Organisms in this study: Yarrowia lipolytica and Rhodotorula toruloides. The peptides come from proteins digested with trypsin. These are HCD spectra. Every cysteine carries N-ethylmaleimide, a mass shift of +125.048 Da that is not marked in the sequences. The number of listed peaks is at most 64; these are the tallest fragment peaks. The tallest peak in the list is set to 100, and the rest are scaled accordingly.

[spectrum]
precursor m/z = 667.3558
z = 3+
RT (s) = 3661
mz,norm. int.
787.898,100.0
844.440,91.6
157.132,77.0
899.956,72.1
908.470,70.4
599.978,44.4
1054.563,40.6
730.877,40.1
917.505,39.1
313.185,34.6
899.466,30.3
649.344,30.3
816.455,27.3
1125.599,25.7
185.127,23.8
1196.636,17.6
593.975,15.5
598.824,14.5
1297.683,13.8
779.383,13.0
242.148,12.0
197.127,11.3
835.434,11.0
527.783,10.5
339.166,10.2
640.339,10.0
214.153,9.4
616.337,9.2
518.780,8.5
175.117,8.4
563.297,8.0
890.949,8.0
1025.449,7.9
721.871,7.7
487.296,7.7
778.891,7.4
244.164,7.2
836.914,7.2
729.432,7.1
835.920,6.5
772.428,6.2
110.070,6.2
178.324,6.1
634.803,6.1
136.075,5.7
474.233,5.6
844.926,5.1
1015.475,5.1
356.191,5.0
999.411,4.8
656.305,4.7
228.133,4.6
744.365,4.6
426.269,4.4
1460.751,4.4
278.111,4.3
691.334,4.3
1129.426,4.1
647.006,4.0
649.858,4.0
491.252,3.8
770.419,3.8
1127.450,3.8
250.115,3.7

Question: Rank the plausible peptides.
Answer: AIQLNYTAAHTSLEQAIR - very strong, 99%

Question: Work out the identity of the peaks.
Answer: Imm-H at 110.070 | Imm-Y at 136.075 | a2 at 157.132 | y1 at 175.117 | b2 at 185.127 | IQ-CO internal at 214.153 | LN internal at 228.133 | IQ internal at 242.148 | NY internal at 278.111 | b3 at 313.185 | QLN internal at 356.191 | b4 at 426.269 | y4 at 487.296 | y9-H2O(2+) at 518.780 | y9(2+) at 527.783 | y10(2+) at 563.297 | y11(2+) at 598.824 | y5 at 616.337 | y12-H2O(2+) at 640.339 | y12(2+) at 649.344 | y13-H2O(2+) at 721.871 | y6 at 729.432 | y13(2+) at 730.877 | y14-H2O(2+) at 778.891 | y14-NH3(2+) at 779.383 | y14(2+) at 787.898 | y7 at 816.455 | y15-H2O(2+) at 835.434 | y15-NH3(2+) at 835.920 | y15(2+) at 844.440 | y16-H2O(2+) at 899.466 | y16-NH3(2+) at 899.956 | y16(2+) at 908.470 | y8 at 917.505 | y9 at 1054.563 | y10 at 1125.599 | y11 at 1196.636 | y12 at 1297.683 | y13 at 1460.751

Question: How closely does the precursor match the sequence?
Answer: Error in ppm: -1.6 (calculated m/z 667.3568).

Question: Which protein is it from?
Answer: 26S proteasome non-ATPase regulatory subunit 3 (AAT19DRAFT_11805, A0A2S9ZVL0, Rhodotorula toruloides), residues 302 to 319; the same sequence is also encoded elsewhere (other genes: 2).